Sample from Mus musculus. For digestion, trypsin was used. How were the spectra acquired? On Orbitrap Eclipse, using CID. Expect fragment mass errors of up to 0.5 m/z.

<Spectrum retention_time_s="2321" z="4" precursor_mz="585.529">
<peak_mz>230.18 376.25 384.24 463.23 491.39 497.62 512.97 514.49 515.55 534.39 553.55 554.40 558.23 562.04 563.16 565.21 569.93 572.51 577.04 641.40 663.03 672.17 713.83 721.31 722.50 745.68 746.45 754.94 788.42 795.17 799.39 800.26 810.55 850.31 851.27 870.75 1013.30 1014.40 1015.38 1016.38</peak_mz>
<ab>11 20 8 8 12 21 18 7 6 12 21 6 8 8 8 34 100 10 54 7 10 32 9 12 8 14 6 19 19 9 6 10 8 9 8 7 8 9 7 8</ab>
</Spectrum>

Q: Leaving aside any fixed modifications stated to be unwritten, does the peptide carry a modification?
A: Yes. What should be reported: a TMT 6/10/11-plex tag on the N-terminus, carbamidomethylation on C2, oxidation on M6 and a TMT 6/10/11-plex tag on K15.

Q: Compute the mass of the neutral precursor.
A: (m/z − 1.00728) × 4 = 2338.087 Da.

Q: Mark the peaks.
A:
  376.25 y1 +K(+229.16)
  463.23 y2 +S
  672.17 y9^2
  745.68 y10^2 +M(+15.99)
  721.31 b4
  850.31 b5 +E
  870.75 b12^2
  663.03 y9-H2O^2

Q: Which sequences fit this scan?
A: (+229.16)-LC(+57.02)SMEM(+15.99)GQEHQYHSK(+229.16)
Conf.: 98%

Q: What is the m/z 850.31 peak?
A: m/z 850.31 is assigned as b5, that is, the first 5 residues (LCSME), charge 1+.